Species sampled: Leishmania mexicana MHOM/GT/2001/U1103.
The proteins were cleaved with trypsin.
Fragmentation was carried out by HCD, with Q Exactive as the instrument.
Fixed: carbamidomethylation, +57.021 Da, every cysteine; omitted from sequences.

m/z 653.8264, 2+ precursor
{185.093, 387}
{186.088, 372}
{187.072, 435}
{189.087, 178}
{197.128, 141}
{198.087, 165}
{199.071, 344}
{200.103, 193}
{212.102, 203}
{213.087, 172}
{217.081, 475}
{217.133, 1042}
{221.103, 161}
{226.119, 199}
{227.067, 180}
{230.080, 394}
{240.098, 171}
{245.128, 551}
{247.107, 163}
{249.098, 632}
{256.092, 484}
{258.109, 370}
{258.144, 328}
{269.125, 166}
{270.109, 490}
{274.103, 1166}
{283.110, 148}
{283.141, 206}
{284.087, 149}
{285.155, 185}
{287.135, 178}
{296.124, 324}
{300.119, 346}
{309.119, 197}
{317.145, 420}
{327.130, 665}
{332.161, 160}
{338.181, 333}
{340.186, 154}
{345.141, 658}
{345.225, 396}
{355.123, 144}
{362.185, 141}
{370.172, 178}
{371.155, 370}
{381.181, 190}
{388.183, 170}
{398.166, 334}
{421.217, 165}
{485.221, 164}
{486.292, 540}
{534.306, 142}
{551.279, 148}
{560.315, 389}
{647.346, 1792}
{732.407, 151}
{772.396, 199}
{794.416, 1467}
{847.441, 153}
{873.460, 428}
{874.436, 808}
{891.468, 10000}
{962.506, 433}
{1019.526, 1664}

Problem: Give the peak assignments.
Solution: 345.23 y3 +AVR, 560.32 y5 +NT, 647.35 y6 +S, 794.42 y7 +F, 891.47 y8 +P, 962.51 y9 +A, 1019.53 y10 +G, 345.14 b4, 873.46 y8-18, 874.44 y8-17, 270.11 b3-18, 327.13 b4-18, 398.17 b5-18, 317.15 a4, 187.07 internal EG, 189.09 internal SE-28, 199.07 internal SE-18, 217.08 internal SE, 217.13 internal PF-28, 226.12 internal GAP, 240.10 internal EGA-18, 245.13 internal PF, 256.09 internal SEG-18, 258.11 internal EGA, 269.13 internal NTA-18, 274.10 internal SEG, 287.14 internal NTA, 332.16 internal PFS

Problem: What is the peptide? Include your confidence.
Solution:
1. ASEGAPFSNTAVR, probability 0.99

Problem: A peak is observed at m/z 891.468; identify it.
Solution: The peak at m/z 891.468 comes from y8, that is, the last 8 residues (PFSNTAVR), charge 1+.

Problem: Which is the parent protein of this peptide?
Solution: NTF2 domain-containing protein (LMXM_18_0300, E9ARG7), residues 217 to 229.

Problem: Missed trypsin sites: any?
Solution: None.